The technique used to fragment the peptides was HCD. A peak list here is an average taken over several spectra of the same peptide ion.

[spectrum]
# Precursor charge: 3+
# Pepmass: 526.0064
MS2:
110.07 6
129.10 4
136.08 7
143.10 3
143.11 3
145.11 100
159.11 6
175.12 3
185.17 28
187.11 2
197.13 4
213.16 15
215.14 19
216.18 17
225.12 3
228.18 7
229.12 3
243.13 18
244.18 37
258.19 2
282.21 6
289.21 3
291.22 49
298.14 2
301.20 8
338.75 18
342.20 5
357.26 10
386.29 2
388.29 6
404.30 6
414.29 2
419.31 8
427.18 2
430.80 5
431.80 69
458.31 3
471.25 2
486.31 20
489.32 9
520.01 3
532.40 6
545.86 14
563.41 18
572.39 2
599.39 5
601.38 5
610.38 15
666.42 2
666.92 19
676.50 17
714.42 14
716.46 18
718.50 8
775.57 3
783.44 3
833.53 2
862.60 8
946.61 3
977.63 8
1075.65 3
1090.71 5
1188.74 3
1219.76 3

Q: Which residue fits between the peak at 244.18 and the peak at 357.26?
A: gap=113.08; residue=leucine or isoleucine (L/I); residue mass=113.08

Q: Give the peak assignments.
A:
| m/z | ion |
|---|---|
| 291.22 | y(1) +K[+144.1021] |
| 563.41 | y(2) +K[+144.1021] |
| 282.21 | y(2)++ |
| 676.50 | y(3) +L |
| 338.75 | y(3)++ |
| 775.57 | y(4) +V |
| 388.29 | y(4)++ |
| 862.60 | y(5) +S |
| 431.80 | y(5)++ |
| 977.63 | y(6) +D |
| 489.32 | y(6)++ |
| 1090.71 | y(7) +L |
| 545.86 | y(7)++ |
| 1219.76 | y(8) +E |
| 610.38 | y(8)++ |
| 666.92 | y(9)++ +I |
| 244.18 | b(1) +[+144.1021]-V |
| 357.26 | b(2) +I |
| 486.31 | b(3) +E |
| 599.39 | b(4) +L |
| 714.42 | b(5) +D |
| 601.38 | y(8)-H2O++ |
| 783.44 | b(6)-H2O |
| 216.18 | a(1) |
| 458.31 | a(3) |
| 520.01 | precursor-H2O+++ |
| 159.11 | int SV-CO |
| 185.17 | int VL-CO |
| 187.11 | int SV |
| 213.16 | int VL |
| 215.14 | int IE-CO |
| 225.12 | int IE-H2O |
| 229.12 | int LD |
| 243.13 | int IE |
| 386.29 | int LK[+144.1021] |
| 471.25 | int IELD |
| 572.39 | int SVLK[+144.1021] |
| 145.11 | cleaved tag |

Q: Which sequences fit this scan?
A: [+144.1021]-VIELDSVLK[+144.1021]K[+144.1021] (prob. 99%)

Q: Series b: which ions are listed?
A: b1, b2, b3, b4 and b5.

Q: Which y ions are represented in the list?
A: y1, y2, y3, y4, y5, y6, y7, y8 and y9.